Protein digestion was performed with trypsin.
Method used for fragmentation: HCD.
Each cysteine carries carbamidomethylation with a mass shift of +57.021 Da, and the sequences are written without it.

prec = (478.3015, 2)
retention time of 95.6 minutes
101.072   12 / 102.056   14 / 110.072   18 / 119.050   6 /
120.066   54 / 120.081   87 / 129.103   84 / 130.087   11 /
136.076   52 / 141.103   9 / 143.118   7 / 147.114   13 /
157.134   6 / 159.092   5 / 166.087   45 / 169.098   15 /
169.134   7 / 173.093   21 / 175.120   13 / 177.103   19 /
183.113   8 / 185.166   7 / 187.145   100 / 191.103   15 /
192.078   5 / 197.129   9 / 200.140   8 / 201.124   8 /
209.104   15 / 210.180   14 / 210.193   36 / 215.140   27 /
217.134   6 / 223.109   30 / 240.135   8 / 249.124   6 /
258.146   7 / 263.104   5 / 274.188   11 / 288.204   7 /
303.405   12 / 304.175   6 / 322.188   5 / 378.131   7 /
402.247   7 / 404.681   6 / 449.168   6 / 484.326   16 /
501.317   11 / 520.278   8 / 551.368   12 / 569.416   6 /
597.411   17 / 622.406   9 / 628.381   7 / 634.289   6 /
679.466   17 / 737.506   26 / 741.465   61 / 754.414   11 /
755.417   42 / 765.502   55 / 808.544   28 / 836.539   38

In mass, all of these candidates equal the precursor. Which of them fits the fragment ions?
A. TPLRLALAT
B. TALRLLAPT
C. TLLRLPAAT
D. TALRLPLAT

C, peptide TLLRLPAAT.

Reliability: 0.99
Peaks accounted for:
m/z 120.066: y(1)
m/z 191.103: y(2)
m/z 628.381: y(6)
m/z 741.465: y(7)
m/z 215.140: b(2)
m/z 484.326: b(4)
m/z 597.411: b(5)
m/z 765.502: b(7)
m/z 836.539: b(8)
m/z 102.056: y(1)-H2O
m/z 173.093: y(2)-H2O
m/z 197.129: b(2)-H2O
m/z 187.145: a(2)
m/z 569.416: a(5)
m/z 737.506: a(7)
m/z 808.544: a(8)
m/z 240.135: internal PAA